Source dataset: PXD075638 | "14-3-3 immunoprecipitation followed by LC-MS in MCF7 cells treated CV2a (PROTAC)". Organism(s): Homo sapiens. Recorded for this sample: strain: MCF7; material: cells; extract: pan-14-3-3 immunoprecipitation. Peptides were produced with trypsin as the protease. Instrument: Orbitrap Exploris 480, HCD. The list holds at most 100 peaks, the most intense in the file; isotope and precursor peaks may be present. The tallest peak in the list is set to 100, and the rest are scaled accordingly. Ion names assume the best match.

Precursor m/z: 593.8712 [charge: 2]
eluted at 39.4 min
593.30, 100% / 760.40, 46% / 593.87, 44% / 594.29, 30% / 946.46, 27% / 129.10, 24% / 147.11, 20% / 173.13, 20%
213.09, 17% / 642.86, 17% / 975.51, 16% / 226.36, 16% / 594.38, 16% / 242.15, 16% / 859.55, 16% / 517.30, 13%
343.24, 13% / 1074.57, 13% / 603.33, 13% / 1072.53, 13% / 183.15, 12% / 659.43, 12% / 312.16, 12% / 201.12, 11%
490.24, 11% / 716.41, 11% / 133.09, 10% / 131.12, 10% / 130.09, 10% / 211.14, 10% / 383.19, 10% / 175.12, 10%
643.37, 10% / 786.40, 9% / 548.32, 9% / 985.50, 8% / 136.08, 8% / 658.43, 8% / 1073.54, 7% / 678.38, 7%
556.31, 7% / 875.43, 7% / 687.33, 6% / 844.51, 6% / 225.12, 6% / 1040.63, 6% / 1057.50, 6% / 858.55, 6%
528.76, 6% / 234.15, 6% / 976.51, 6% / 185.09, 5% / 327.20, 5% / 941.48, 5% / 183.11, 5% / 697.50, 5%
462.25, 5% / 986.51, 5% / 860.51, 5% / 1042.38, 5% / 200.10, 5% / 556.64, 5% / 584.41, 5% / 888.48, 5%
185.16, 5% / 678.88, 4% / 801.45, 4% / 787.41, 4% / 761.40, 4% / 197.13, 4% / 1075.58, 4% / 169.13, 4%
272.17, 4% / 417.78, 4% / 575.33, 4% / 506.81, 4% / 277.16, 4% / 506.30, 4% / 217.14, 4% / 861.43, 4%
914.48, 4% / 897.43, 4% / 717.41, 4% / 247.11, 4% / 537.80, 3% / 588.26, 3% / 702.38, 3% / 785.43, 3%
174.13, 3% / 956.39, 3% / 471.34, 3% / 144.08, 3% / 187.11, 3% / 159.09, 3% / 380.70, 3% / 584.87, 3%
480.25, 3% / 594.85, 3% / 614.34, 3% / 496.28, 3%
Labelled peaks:
mz,ion
147.11,y1 +K
343.24,y3 +PV
584.41,y5 +LK
697.50,y6 +L
417.78,y7^2 +H
225.12,b2 +(-17.03)-QL
490.24,b4 +QH
603.33,b5 +L
716.41,b6 +L
844.51,b7 +K
1040.63,b9 +PV
129.10,y1-H2O
130.09,y1-NH3
197.13,a2
462.25,a4
575.33,a5
593.87,prec^2
717.41,b6+i
Candidate sequences:
  (-17.03)-QLQHLLKPVK, probability 99%
Modifications: cyclisation to pyroglutamate on the N-terminus; Elemental formula: C56H95N15O13; Calculated mass: 1185.7234 Da; Precursor error: +3.8 ppm; Cleavages seen: 7 of 9; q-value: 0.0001; Organism: Homo sapiens
Probable co-eluting peptide: IQADPDYLPR (2+), giving y1 175.12, b2 242.15, y2 272.17, y4 548.32, y6 760.40, y7 875.43, y8 946.46